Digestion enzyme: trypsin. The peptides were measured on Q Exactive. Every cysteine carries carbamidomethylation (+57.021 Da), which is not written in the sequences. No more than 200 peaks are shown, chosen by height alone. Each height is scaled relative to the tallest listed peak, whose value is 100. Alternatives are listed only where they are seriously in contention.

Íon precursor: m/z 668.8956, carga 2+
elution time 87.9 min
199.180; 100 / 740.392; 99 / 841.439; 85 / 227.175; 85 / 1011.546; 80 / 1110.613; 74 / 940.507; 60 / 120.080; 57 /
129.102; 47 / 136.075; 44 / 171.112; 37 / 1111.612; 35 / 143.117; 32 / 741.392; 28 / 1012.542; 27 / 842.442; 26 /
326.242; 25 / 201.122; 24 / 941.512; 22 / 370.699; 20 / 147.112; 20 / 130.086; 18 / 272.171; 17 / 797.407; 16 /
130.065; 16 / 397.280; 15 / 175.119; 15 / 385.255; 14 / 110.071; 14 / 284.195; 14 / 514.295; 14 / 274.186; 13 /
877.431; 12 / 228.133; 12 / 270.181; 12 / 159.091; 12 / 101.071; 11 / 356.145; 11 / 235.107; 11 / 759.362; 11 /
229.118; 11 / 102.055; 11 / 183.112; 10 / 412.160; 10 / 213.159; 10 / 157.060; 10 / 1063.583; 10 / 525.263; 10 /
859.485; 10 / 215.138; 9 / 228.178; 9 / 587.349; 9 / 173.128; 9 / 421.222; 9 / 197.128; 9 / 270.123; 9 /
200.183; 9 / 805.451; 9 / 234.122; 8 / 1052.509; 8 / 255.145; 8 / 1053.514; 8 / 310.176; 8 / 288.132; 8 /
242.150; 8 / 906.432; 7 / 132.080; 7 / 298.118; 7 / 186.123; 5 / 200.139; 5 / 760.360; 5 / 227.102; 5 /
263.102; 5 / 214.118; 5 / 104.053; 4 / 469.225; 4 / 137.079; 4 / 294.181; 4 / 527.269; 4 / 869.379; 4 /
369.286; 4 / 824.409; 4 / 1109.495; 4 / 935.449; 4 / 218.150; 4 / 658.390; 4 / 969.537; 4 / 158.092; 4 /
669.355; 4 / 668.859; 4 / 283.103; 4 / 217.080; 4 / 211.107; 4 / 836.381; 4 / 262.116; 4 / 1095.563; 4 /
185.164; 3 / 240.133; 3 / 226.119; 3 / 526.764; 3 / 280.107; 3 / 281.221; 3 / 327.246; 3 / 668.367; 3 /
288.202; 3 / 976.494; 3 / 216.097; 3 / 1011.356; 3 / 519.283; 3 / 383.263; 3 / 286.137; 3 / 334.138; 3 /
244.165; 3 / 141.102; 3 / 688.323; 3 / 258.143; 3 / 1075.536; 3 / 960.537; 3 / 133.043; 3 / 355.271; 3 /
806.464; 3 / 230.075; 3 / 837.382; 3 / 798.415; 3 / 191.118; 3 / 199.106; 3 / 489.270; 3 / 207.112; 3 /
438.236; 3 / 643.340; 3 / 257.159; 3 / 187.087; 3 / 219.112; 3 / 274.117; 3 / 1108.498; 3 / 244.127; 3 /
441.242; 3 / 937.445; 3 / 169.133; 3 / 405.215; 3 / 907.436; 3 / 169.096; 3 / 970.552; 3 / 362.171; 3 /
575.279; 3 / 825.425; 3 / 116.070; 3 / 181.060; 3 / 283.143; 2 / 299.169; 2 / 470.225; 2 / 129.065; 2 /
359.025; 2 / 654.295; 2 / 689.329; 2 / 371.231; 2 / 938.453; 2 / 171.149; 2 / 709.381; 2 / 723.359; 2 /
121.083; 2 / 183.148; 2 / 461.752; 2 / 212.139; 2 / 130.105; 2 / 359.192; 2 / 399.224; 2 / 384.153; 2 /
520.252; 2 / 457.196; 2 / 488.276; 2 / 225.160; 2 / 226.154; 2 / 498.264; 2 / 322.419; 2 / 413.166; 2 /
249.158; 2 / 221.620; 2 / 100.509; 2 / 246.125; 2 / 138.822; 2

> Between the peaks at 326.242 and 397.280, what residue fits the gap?
Gap: 71.038 | Match: alanine (A) | Residue mass: 71.037

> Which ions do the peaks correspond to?
175.119 (y1 +R), 272.171 (y2 +P), 385.255 (y3 +I), 514.295 (y4 +E), 643.340 (y5 +E), 740.392 (y6 +P), 370.699 (y6++), 841.439 (y7 +T), 421.222 (y7++), 940.507 (y8 +V), 1011.546 (y9 +A), 1110.613 (y10 +V), 227.175 (b2 +LI), 326.242 (b3 +V), 397.280 (b4 +A), 158.092 (y1-NH3), 255.145 (y2-NH3), 723.359 (y6-NH3), 824.409 (y7-NH3), 461.752 (y8-H2O++), 199.180 (a2), 369.286 (a4), 143.117 (internal-VA-CO), 171.112 (internal-VA), 173.128 (internal-VT-CO), 183.112 (internal-VT-H2O), 185.164 (internal-IV-CO), 199.106 (internal-TP), 201.122 (internal-VT), 213.159 (internal-IV), 227.102 (internal-PE), 270.181 (internal-VAV), 284.195 (internal-IVA), 356.145 (internal-PEE), 371.231 (internal-VAVT), 383.263 (internal-IVAV), 469.225 (internal-PEEI), 102.055 (imm E), 200.183 (a2 M+1), 228.178 (b2 M+1), 327.246 (b3 M+1), 470.225 (internal-PEEI M+1), 741.392 (y6 M+1), 842.442 (y7 M+1), 941.512 (y8 M+1), 1012.542 (y9 M+1), 1111.612 (y10 M+1)

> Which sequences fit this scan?
LIVAVTPEEIPR, high, 99%

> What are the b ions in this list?
b2, b3 and b4.